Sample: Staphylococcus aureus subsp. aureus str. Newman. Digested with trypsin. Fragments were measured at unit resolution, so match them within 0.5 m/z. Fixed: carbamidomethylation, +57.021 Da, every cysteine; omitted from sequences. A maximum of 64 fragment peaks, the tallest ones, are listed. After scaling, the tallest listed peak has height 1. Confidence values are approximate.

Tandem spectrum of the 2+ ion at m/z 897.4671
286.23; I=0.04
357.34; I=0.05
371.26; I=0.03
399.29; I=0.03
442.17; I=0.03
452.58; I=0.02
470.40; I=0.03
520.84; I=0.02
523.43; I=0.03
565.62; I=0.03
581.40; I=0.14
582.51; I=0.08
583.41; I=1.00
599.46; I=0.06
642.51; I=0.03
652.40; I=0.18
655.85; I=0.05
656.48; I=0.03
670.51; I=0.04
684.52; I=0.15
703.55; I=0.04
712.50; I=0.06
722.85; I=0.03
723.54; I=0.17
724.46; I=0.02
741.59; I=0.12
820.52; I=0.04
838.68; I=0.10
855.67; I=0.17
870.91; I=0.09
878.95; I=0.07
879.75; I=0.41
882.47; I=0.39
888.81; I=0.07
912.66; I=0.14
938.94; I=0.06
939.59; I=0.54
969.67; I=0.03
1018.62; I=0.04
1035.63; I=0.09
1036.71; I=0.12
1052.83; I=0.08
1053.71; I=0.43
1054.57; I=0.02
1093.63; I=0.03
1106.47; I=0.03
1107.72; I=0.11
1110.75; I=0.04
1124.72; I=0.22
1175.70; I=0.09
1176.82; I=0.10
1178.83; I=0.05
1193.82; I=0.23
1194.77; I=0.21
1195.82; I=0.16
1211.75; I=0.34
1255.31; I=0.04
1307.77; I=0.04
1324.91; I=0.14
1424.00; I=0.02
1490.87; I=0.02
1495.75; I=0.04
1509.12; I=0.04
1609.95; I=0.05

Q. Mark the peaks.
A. 286.23 (y2) | 357.34 (y3) | 371.26 (b4) | 452.58 (b5-18) | 581.40 (b6-18) | 583.41 (y5) | 599.46 (b6) | 642.51 (a7) | 652.40 (b7-18) | 670.51 (b7) | 684.52 (y6) | 703.55 (y14-18^2) | 712.50 (y14^2) | 723.54 (b8-18) | 724.46 (b8-18 isotope) | 741.59 (b8) | 838.68 (b9-17) | 855.67 (b9) | 882.47 (y8) | 888.81 (prec-18^2) | 912.66 (b10) | 939.59 (y9) | 1035.63 (y10-18) | 1036.71 (y10-17) | 1053.71 (y10) | 1054.57 (y10 isotope) | 1093.63 (b12-17) | 1107.72 (y11-17) | 1110.75 (b12) | 1124.72 (y11) | 1193.82 (b13-18) | 1211.75 (b13) | 1307.77 (y13-17) | 1324.91 (y13) | 1424.00 (y14) | 1490.87 (b16-18) | 1609.95 (b17)

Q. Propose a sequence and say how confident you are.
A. ASIVVEAANGPTTPEATR[Label:13C(6)15N(4)]
Confidence: 0.99

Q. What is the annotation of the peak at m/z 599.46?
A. The ion b6 accounts for m/z 599.46: the first 6 residues (ASIVVE), charge 1+.